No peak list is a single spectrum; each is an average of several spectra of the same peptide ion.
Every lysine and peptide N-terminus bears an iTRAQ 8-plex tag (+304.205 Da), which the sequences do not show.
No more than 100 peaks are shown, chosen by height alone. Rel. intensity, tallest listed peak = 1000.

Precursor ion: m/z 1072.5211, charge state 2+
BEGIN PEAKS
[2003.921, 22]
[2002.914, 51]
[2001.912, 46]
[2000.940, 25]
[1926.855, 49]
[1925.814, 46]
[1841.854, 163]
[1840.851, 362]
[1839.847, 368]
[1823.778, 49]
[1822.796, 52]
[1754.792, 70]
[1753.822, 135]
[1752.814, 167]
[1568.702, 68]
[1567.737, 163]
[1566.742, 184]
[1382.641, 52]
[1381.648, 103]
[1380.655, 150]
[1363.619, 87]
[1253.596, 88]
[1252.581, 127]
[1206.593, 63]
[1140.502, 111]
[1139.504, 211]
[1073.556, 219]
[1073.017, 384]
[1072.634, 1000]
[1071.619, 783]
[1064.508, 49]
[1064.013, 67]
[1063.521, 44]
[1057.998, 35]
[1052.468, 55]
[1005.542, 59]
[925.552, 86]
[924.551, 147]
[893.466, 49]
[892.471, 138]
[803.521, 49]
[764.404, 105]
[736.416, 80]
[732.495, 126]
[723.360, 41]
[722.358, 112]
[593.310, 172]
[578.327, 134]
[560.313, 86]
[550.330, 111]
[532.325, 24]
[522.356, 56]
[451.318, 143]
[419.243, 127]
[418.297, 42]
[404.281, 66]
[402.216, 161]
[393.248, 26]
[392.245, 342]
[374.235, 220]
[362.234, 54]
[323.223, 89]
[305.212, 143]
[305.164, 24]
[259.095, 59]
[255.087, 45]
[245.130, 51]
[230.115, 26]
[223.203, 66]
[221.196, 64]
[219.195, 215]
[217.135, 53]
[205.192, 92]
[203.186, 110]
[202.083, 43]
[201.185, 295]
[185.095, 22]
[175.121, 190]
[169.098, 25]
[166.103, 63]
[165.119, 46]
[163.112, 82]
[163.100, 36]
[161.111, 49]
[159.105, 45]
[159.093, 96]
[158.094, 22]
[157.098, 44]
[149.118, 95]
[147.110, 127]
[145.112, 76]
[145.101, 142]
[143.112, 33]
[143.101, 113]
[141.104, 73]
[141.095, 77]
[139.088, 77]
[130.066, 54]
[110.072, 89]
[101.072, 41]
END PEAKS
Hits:
- SWWQLSNSEESSPFR 0.99
Theoretical neutral mass: 2143.0277 Da; From protein: Phospholipase A1 (pldA, P0A921); Taxon: Escherichia coli
Annotation: 101.072 (imm Q); 157.098 (internal-SP-CO); 158.094 (y1-NH3); 159.093 (imm W); 175.121 (y1); 185.095 (internal-SP); 202.083 (internal-SN); 217.135 (internal-PF-CO); 245.130 (internal-PF); 259.095 (internal-EE); 305.164 (y2-NH3); 305.212 (whole tag); 392.245 (b1); 393.248 (b1 isotope); 402.216 (y3-NH3); 419.243 (y3); 550.330 (a2); 560.313 (b2-H2O); 578.327 (b2); 593.310 (y5); 722.358 (y6); 723.360 (y6 isotope); 736.416 (a3); 764.404 (b3); 892.471 (b4); 893.466 (b4 isotope); 1005.542 (b5); 1052.468 (y9); 1063.521 (p-H2O 2+); 1064.013 (p-NH3 2+); 1064.508 (p-NH3 2+ isotope); 1139.504 (y10); 1140.502 (y10 isotope); 1206.593 (b7); 1252.581 (y11); 1253.596 (y11 isotope); 1363.619 (y12-NH3); 1380.655 (y12); 1381.648 (y12 isotope); 1382.641 (y12 2nd isotope); 1566.742 (y13); 1567.737 (y13 isotope); 1752.814 (y14); 1753.822 (y14 isotope)

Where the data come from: Sampled organism(s): Escherichia coli. Note that fragmentation was by HCD.